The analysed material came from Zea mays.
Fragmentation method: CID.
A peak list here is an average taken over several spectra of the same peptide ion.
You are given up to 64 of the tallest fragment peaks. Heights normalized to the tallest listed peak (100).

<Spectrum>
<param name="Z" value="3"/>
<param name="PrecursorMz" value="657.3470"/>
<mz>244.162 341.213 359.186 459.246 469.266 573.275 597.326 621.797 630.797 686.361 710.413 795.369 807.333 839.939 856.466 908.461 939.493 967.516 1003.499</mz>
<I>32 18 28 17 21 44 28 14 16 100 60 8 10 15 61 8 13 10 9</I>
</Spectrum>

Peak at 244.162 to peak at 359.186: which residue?
The residue matching the gap of 115.024 is aspartate (D), residue mass 115.027.

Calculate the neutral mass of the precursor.
1969.019 Da = 3 × (m/z − 1.00728).

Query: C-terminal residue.
That is lysine (K).

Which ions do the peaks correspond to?
244.16 [y2 +PK] | 359.19 [y3 +D] | 573.28 [y5 +DV] | 686.36 [y6 +I] | 856.47 [y8 +GI] | 1003.50 [y9 +M[Oxidation]] | 630.80 [y11(2+) +QE] | 341.21 [b3 +NIL] | 469.27 [b4 +Q] | 597.33 [b5 +Q] | 710.41 [b6 +L] | 967.52 [b8 +QE] | 939.49 [y9-64] | 621.80 [y11-18(2+)]

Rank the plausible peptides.
NILQQLQEM[Oxidation]GIIDVDPK
Confidence in the match: 99%

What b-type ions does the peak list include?
b3, b4, b5, b6 and b8.